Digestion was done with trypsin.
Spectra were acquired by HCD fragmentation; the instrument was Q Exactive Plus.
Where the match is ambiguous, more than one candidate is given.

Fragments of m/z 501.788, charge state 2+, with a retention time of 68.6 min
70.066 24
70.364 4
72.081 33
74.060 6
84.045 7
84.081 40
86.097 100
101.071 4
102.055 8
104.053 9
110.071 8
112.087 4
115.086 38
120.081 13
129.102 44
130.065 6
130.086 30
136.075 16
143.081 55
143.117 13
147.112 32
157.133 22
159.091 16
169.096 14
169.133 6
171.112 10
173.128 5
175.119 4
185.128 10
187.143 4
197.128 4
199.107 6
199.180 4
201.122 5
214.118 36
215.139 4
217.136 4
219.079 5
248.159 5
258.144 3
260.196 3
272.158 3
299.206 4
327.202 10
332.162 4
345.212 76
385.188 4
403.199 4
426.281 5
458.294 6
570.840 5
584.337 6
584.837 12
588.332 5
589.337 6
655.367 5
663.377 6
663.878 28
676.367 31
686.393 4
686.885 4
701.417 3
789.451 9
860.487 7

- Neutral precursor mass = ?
  By the relation M = (m/z − 1.00728) × 2, M is 1001.561 Da.

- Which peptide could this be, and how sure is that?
  AAALSMIPTK, probability 99%

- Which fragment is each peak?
  imm P at 70.066, imm T at 74.060, imm K-NH3 at 84.081, imm L/I at 86.097, imm M at 104.053, a2 at 115.086, y1-H2O at 129.102, y1-NH3 at 130.086, b2 at 143.081, y1 at 147.112, int AL-CO at 157.133, int PT-CO at 171.112, int LS-CO at 173.128, int AL at 185.128, int PT at 199.107, int LS at 201.122, b3 at 214.118, int SM at 219.079, y2 at 248.159, int ALS at 272.158, a4 at 299.206, b4 at 327.202, int LSM at 332.162, y3 at 345.212, int ALSM at 403.199, y4 at 458.294, y5 at 589.337, y6 at 676.367, y7 at 789.451, y8 at 860.487

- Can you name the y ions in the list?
  y1, y2, y3, y4, y5, y6, y7 and y8.

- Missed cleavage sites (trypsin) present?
  No missed sites.

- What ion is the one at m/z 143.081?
  m/z 143.081, ion b2, the first 2 residues (AA), charge 1+.